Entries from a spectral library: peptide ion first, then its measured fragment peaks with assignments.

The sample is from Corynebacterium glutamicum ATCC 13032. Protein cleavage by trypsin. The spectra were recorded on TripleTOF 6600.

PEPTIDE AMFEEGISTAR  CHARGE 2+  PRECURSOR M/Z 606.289
m/z 104.057: 75
m/z 116.068: 62
m/z 120.083: 999 imm(F)
m/z 127.089: 679
m/z 129.089: 78
m/z 136.077: 62
m/z 158.093: 112 y1-NH3
m/z 171.092: 100
m/z 175.092: 437 a2
m/z 175.125: 149
m/z 186.092: 103
m/z 187.093: 62
m/z 199.185: 66
m/z 201.119: 62
m/z 203.088: 261 b2
m/z 206.101: 75
m/z 229.132: 110 y2-NH3
m/z 231.107: 61
m/z 241.082: 75
m/z 242.111: 60
m/z 246.156: 124 y2
m/z 249.125: 310
m/z 251.127: 100
m/z 258.148: 103 internal GIS
m/z 259.134: 63
m/z 260.096: 74
m/z 272.153: 62
m/z 277.124: 338
m/z 298.110: 75
m/z 305.143: 56
m/z 316.118: 128 internal EEG
m/z 328.862: 61
m/z 347.201: 61 y3
m/z 370.190: 53
m/z 373.198: 77
m/z 378.835: 100
m/z 394.854: 77
m/z 399.196: 61
m/z 417.212: 123 y4-NH3
m/z 429.173: 82
m/z 434.240: 231 y4
m/z 453.220: 54
m/z 456.227: 52
m/z 456.810: 131
m/z 460.196: 62
m/z 463.188: 62 internal FEEG
m/z 469.169: 75
m/z 498.220: 81
m/z 516.778: 754
m/z 534.768: 66
m/z 547.308: 135
m/z 597.357: 66
m/z 604.347: 543 y6
m/z 697.314: 53
m/z 715.382: 174 y7-H2O
m/z 733.390: 554 y7
m/z 811.329: 53
m/z 844.409: 100 y8-H2O
m/z 862.437: 439 y8
m/z 908.647: 64
m/z 973.466: 64
m/z 984.524: 178
m/z 996.563: 124
m/z 1009.489: 509 y9
Match probability: 99%